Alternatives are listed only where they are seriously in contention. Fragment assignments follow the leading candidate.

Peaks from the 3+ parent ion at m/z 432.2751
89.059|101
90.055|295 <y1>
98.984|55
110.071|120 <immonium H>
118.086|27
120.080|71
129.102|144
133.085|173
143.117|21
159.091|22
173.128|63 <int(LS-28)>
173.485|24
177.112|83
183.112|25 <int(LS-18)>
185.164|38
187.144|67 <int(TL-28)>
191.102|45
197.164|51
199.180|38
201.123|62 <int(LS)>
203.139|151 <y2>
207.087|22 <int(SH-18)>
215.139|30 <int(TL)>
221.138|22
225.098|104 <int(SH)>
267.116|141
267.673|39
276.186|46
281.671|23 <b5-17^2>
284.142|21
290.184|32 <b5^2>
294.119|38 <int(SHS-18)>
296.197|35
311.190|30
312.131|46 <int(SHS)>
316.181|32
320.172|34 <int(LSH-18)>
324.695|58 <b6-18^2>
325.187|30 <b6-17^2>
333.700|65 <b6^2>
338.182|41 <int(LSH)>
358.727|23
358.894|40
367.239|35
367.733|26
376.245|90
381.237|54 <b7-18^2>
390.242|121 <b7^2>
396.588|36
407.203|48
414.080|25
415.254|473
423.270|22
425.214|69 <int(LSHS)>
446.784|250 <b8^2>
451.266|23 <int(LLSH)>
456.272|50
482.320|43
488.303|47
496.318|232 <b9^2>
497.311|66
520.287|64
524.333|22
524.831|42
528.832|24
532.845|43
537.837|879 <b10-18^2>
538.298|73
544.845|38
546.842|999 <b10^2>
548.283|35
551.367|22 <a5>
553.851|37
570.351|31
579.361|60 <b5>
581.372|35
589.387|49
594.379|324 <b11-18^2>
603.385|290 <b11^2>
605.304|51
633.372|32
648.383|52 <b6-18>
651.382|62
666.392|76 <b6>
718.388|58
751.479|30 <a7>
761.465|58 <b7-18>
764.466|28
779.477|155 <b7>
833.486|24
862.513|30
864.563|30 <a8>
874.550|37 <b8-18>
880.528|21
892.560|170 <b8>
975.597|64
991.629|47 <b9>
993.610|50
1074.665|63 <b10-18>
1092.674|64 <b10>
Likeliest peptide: KLLSHSLLVTLA (confidence 0.99)
Share of listed intensity explained: 63%
Cleavages seen: 7 of 11
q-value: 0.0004
Protein match: Hemoglobin subunit alpha (HBA, P01966)
Position in protein: 100-111
Neutral mass: 1293.803 Da
Order not fixed by the main ion series: K1-H5

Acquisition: Organism(s): Homo sapiens. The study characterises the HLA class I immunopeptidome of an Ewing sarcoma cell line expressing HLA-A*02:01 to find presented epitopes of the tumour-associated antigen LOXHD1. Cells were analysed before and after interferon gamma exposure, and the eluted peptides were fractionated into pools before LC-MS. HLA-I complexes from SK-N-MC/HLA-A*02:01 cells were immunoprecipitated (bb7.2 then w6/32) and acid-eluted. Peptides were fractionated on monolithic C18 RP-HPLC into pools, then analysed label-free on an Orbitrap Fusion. Conditions of this sample: run type: fraction series; strain: SK-N-MC expressing HLA-A*02:01; material: cells; health: Ewing sarcoma; treatment: interferon gamma; dose: 100 IU/mL; time: 24 h; extract: HLA class I peptides (bb7.2 immunoprecipitation); fraction: 10. Proteolytic digestion was not part of the sample preparation. The mass spectrometer used was Orbitrap Fusion, with HCD as the fragmentation method.